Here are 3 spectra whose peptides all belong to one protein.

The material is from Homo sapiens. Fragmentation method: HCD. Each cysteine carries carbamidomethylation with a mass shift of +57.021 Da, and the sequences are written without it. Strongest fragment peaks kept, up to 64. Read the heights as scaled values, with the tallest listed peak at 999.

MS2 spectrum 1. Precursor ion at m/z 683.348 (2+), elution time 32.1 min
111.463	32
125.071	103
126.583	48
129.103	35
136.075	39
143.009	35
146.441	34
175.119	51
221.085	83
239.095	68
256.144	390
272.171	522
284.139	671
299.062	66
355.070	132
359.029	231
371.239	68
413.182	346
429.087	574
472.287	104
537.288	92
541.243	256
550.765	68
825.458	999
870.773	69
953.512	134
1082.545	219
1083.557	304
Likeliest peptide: PWEQPQQTVPR (confidence 99%)
Labelled peaks: 175.119 y_1+, 256.144 a_2+, 272.171 y_2+, 284.139 b_2+, 371.239 y_3+, 413.182 b_3+, 472.287 y_4+, 541.243 b_4+, 825.458 y_7+, 953.512 y_8+, 1082.545 y_9+

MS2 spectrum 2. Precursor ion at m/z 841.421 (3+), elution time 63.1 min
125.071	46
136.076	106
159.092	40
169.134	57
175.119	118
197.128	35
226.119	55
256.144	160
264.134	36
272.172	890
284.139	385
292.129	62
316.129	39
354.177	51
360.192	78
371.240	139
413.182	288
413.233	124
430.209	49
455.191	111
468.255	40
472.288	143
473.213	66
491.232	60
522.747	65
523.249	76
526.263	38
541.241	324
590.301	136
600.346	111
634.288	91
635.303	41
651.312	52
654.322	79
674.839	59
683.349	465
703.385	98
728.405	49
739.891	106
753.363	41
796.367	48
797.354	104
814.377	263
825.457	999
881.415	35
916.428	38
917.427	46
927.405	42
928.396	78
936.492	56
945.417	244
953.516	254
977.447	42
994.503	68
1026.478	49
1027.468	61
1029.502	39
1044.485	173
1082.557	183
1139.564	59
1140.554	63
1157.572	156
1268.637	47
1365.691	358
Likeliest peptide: QYYPVYMVLPWEQPQQTVPR (confidence 99%)
Labelled peaks: 136.076 imm(Y), 159.092 imm(W), 169.134 int(PV-CO), 175.119 y_1+, 197.128 int(PV), 226.119 int(QP), 256.144 int(PW-CO), 264.134 a_2+, 272.172 y_2+, 284.139 int(PW), 292.129 b_2+, 316.129 int(WE), 354.177 int(QPQ), 360.192 int(YPV), 371.240 y_3+, 413.182 int(PWE), 413.233 y_7++, 455.191 b_3+, 468.255 y_8-H2O++, 472.288 y_4+, 491.232 int(PVYM), 526.263 int(LPWE), 541.241 int(PWEQ), 590.301 int(PVYMV), 600.346 y_5+, 634.288 b_5-NH3+, 651.312 b_5+, 674.839 y_11-NH3++, 683.349 y_11++, 703.385 int(PVYMVL), 728.405 y_6+, 739.891 y_12++, 796.367 b_6-H2O+, 797.354 b_6-NH3+, 814.377 b_6+, 825.457 y_7+, 917.427 a_7+, 927.405 b_7-H2O+, 928.396 b_7-NH3+, 945.417 b_7+, 953.516 y_8+, 1026.478 b_8-H2O+, 1027.468 b_8-NH3+, 1044.485 b_8+, 1082.557 y_9+, 1139.564 b_9-H2O+, 1157.572 b_9+, 1268.637 y_10+, 1365.691 y_11+

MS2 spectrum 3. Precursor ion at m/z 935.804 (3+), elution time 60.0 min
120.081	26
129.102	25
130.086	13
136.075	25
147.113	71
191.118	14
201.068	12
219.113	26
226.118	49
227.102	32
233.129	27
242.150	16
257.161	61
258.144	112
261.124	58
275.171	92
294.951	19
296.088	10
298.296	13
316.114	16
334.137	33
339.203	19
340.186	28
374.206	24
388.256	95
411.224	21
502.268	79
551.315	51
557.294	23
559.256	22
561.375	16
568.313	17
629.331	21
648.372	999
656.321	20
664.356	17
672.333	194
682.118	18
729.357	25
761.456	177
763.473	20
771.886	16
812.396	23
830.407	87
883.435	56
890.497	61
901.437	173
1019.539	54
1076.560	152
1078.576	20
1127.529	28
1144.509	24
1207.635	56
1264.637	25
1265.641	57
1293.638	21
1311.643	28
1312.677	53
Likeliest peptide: AFDPQLGTAPEIAVMSTGEEIPYLQK (confidence 99%)
Labelled peaks: 120.081 imm(F), 129.102 y_1-H2O+, 130.086 y_1-NH3+, 136.075 imm(Y), 147.113 y_1+, 191.118 a_2+, 219.113 b_2+, 226.118 int(PQ), 227.102 int(PE), 233.129 int(PY-CO), 242.150 int(QL), 257.161 y_2-H2O+, 258.144 y_2-NH3+, 261.124 int(PY), 275.171 y_2+, 316.114 int(GEE), 334.137 b_3+, 339.203 int(PQL), 340.186 int(PEI), 374.206 int(IPY), 388.256 y_3+, 411.224 int(APEI), 502.268 int(PYLQ), 551.315 y_4+, 559.256 b_5+, 648.372 y_5+, 672.333 b_6+, 729.357 b_7+, 761.456 y_6+, 812.396 b_8-H2O+, 830.407 b_8+, 883.435 b_9-H2O+, 890.497 y_7+, 901.437 b_9+, 1019.539 y_8+, 1076.560 y_9+, 1127.529 b_11+, 1264.637 y_11+, 1293.638 b_13-H2O+, 1311.643 b_13+

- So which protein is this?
  Odontogenic ameloblast-associated protein (ODAM, A1E959).

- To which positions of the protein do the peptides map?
  QYYPVYMVLPWEQPQQTVPR (144-163), PWEQPQQTVPR (153-163), AFDPQLGTAPEIAVMSTGEEIPYLQK (202-227).

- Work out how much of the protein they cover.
  Sequence coverage is 16% (46 of 279 residues).